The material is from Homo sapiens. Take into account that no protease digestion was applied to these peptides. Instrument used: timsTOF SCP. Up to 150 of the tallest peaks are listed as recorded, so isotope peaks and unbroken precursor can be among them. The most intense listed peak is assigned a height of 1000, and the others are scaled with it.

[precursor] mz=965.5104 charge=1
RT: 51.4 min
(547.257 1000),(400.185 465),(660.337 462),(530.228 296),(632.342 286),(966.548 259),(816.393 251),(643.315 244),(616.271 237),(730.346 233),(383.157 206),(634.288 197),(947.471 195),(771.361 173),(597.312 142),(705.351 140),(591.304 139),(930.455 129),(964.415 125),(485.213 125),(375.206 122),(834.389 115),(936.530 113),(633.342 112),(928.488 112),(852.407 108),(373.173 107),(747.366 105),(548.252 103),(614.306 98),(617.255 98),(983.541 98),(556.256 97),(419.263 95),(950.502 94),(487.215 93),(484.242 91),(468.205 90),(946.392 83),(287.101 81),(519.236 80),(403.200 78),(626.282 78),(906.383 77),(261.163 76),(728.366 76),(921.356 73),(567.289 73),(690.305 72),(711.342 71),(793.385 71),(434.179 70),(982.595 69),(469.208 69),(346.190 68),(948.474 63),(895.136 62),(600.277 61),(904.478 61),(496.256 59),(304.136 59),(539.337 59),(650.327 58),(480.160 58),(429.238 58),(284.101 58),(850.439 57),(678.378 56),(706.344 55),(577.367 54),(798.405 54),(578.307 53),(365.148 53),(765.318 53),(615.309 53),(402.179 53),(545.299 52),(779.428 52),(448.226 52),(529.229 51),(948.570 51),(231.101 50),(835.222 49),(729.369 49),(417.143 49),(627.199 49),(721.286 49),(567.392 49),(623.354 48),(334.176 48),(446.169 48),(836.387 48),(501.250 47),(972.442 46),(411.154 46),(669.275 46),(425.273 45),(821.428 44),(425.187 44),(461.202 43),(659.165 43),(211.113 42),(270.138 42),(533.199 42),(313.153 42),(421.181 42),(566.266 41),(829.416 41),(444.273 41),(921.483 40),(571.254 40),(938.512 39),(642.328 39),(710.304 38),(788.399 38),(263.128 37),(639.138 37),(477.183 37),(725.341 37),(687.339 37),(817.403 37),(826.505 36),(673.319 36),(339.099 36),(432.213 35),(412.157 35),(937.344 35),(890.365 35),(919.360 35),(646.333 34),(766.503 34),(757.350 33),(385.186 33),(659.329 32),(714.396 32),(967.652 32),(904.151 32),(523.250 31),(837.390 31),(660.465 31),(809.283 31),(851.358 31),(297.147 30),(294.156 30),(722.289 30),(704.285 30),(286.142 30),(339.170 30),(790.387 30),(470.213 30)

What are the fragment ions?
419.26 is y4; 591.30 is y6; 705.35 is y7; 261.16 is b2; 375.21 is b3; 547.26 is b5; 660.34 is b6; 747.37 is b7; 834.39 is b8; 687.34 is y7-H2O; 530.23 is b5-NH3; 642.33 is b6-H2O; 643.32 is b6-NH3; 730.35 is b7-NH3; 816.39 is b8-H2O; 632.34 is a6; 947.47 is precursor-H2O; 286.14 is int GDI; 287.10 is int NGD; 373.17 is int GDIS; 400.19 is int INGD; 548.25 is b5 isotope; 633.34 is a6 isotope; 706.34 is y7 isotope; 817.40 is b8-H2O isotope; 948.47 is precursor-H2O isotope

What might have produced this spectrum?
FINGDISSL, 99%

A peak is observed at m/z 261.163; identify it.
The peak at m/z 261.163 is assigned to b2, which represents the first 2 residues (FI), charge 1+.

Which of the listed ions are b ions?
b2, b3, b5, b6, b7 and b8.